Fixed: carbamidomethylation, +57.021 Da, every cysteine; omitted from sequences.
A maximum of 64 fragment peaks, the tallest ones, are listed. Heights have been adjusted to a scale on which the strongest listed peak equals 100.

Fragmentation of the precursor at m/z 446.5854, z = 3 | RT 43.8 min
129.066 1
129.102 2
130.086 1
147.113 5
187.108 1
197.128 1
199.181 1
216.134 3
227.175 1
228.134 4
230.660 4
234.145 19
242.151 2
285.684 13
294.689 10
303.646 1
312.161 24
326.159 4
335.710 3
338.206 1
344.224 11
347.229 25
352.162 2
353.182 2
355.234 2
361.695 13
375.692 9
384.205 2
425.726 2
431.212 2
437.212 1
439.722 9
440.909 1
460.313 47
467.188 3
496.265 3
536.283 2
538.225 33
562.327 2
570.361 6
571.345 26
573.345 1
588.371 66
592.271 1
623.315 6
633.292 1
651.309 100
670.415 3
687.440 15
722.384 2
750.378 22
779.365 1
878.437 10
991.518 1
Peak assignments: y1 at 147.11 | y2 at 234.15 | y3 at 347.23 | y4 at 460.31 | y4^2 at 230.66 | y5 at 588.37 | y5^2 at 294.69 | y6 at 687.44 | y6^2 at 344.22 | y10^2 at 562.33 | b3 at 352.16 | b4 at 467.19 | b5 at 538.23 | b6 at 651.31 | b6^2 at 326.16 | b7 at 750.38 | b7^2 at 375.69 | b8 at 878.44 | b8^2 at 439.72 | b9 at 991.52 | b9^2 at 496.27 | y1-H2O at 129.10 | y1-NH3 at 130.09 | y2-H2O at 216.13 | y5-H2O at 570.36 | y5-NH3 at 571.35 | y5-H2O^2 at 285.68 | y6-NH3 at 670.42 | y6-NH3^2 at 335.71 | b8-NH3^2 at 431.21 | a2 at 187.11 | a6 at 623.32 | a7 at 722.38 | p-NH3^3 at 440.91 | II-CO internal at 199.18 | II internal at 227.18 | VQ internal at 228.13 | QI internal at 242.15 | QII internal at 355.23 | HDAL internal at 437.21
Peptide candidates:
- DVHDALVQIISK: secure, 99%
Modified residues: none; Precursor mass error: -0.5 ppm; Bond coverage: 10 of 11; Observed mass: 1336.734 Da

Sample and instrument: The sample: run type: standard. The experiment used HCD for fragmentation. No biological sample was used; the peptides were synthesised.